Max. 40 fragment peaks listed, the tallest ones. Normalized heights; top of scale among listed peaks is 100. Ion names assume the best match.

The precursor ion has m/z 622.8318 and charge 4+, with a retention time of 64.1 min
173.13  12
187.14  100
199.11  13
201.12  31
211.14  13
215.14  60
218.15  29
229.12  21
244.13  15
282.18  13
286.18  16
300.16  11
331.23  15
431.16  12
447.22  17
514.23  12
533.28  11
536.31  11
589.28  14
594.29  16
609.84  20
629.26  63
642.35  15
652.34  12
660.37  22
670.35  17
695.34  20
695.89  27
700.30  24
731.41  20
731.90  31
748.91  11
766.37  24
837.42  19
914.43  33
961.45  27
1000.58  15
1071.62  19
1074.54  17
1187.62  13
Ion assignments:
  218.15 y2 +AK
  331.23 y3 +I
  1000.58 y9
  1071.62 y10 +A
  536.31 y10(2+)
  609.84 y11(2+) +F
  660.37 y12(2+) +T
  695.89 y13(2+) +A
  731.41 y14(2+) +A
  215.14 b2 +TL
  286.18 b3 +A
  670.35 b6 +PTW
  914.43 b8 +ED
  201.12 y2-NH3
  652.34 b6-H2O
  187.14 a2
  199.11 int PT
  229.12 int DL
  244.13 int DK
  282.18 int LAP
  300.16 int DLA
  431.16 int WED
  514.23 int PTWE
  629.26 int PTWED
Shortlist:
1. TLAPTWEDLAATFANDKNVVIAK - firm
Modified residues: none
Calculated mass: 2487.3009 Da
Mass error: -1.1 ppm
Explained intensity: 68%
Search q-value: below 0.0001
Protein: protein disulfide-isomerase (FUG_LOCUS122192, A0A2H3HTR9)
Location: 175-197

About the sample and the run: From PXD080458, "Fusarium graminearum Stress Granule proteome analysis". The analysed material came from Fusarium graminearum. The study characterises heat shock-induced stress granule-like structures in the wheat pathogen Fusarium graminearum, using purification followed by RNA-seq and proteomics. Proteins in the stress granule-enriched fraction were compared with whole-cell lysate under heat shock to find putative stress granule components, such as the mRNA export factor FgYra1. Conditions of this sample: extract: stress granule-enriched fraction. Enzyme used for proteolysis: trypsin. Mass spectrometer: Q Exactive.